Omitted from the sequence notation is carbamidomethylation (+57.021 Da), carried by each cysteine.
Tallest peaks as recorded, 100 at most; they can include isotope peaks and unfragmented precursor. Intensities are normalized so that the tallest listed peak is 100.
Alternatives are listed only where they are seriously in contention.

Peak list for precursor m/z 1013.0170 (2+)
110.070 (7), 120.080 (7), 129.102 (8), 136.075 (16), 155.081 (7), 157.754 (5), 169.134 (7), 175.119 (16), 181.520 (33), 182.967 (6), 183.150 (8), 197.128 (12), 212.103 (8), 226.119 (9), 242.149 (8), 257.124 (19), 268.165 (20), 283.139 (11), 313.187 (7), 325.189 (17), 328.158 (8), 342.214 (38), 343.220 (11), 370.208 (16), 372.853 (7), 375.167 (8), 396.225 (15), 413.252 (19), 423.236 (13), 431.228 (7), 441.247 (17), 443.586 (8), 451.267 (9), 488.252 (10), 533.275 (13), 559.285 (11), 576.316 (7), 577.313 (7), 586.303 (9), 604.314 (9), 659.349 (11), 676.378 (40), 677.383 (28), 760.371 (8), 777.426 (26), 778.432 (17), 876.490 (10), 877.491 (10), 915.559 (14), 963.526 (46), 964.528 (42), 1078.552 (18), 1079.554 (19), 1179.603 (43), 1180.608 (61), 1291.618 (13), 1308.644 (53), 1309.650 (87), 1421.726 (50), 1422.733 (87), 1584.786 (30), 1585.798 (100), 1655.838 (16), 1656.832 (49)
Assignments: y10+i at 1180.608 | y11 at 1308.644 | y12 at 1421.726 | y8 at 963.526 | y10 at 1179.603 | y8+i at 964.528 | y5 at 676.378 | a5 at 342.214 | y13 at 1584.786 | y5+i at 677.383 | y6 at 777.426 | a6 at 413.252 | y9+i at 1079.554 | b4 at 257.124 | y9 at 1078.552 | y6+i at 778.432 | b6 at 441.247 | y14 at 1655.838 | b5 at 370.208 | y1 at 175.119 | Y immonium at 136.075 | b6-18 at 423.236 | y11-17 at 1291.618 | a5+i at 343.220 | y5-17 at 659.349 | y7 at 876.490 | y7+i at 877.491 | y3 at 451.267 | b7 at 604.314 | b7-18 at 586.303 | int(AGL) at 242.149 | a7 at 576.316 | int(AGLA) at 313.187
Proposed peptide: AGAGLAYLETDSVTPQLYR (confident)
Chemical formula: C90H141N23O30
Error: -1.0 ppm
Share of listed intensity explained: 55%
Bond coverage: 13 of 18
Taxon: Toxoplasma gondii
Observed mass: 2024.019 Da

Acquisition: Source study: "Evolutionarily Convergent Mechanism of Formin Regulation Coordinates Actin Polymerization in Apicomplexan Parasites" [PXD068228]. The origin of the sample is Toxoplasma gondii ME49. The peptides result from digestion with trypsin. Instrument | Orbitrap Eclipse.